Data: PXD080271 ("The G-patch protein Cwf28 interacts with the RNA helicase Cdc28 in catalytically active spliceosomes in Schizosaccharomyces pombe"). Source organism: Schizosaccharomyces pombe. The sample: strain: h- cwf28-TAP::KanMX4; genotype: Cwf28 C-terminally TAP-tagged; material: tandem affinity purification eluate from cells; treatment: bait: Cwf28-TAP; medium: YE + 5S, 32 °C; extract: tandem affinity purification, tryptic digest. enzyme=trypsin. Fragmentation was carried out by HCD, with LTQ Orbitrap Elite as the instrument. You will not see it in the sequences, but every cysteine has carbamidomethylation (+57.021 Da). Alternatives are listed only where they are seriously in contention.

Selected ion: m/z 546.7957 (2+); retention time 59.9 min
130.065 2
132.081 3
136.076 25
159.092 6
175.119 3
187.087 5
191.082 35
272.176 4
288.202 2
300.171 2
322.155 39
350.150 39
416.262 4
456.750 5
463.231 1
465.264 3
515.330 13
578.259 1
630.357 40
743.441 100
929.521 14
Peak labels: 175.119 y1 +R, 288.202 y2 +L, 416.262 y3 +Q, 515.330 y4 +V, 630.357 y5 +D, 743.441 y6 +I, 929.521 y7 +W, 465.264 y7++, 350.150 b2 +YW, 463.231 b3 +I, 578.259 b4 +D, 456.750 y7-NH3++, 322.155 a2, 272.176 int. WI-CO, 300.171 int. WI, 136.076 immonium Y, 159.092 immonium W
Ranking: {"YWIDVQLR": "high"}
Mods: none
Chemical formula: C52H77N13O13
Monoisotopic mass: 1091.5764 Da
Source protein: Pre-mRNA-splicing factor spp42 (spp42, O14187)
Species: Schizosaccharomyces pombe
Precursor neutral mass: 1091.577 Da